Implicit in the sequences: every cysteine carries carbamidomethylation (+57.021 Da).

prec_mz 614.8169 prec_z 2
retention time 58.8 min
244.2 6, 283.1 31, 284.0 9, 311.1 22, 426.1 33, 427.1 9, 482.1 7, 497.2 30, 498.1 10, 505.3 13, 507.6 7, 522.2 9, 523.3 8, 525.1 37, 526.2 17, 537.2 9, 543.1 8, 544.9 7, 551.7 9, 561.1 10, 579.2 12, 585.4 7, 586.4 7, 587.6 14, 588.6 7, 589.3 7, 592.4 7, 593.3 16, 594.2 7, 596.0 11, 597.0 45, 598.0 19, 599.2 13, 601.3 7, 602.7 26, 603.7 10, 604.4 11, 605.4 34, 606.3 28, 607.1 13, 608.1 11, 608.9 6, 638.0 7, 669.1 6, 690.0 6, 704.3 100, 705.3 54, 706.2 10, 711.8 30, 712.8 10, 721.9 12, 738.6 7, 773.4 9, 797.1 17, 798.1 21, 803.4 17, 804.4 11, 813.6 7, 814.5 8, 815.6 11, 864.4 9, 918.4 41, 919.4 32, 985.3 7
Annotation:
y2 +PK: 244.2
y6: 704.3
y7 +V: 803.4
y8 +D: 918.4
b2 +YF: 311.1
b3 +D: 426.1
b4 +V: 525.1
b8: 985.3
y5-H2O: 589.3
a2: 283.1
a4: 497.2
precursor-H2O²⁺: 605.4
b3 13C: 427.1
b4 13C: 526.2
y6 13C: 705.3
y7 13C: 804.4
Top hit: YFDVPYSLPK (99%)
Monoisotopic mass: 1227.6176 Da | Mass error: +1.4 ppm | Neutral mass: 1227.619 Da

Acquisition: The peptides result from digestion with trypsin. Fragmentation method: CID. Fragment tolerance: 0.5 m/z.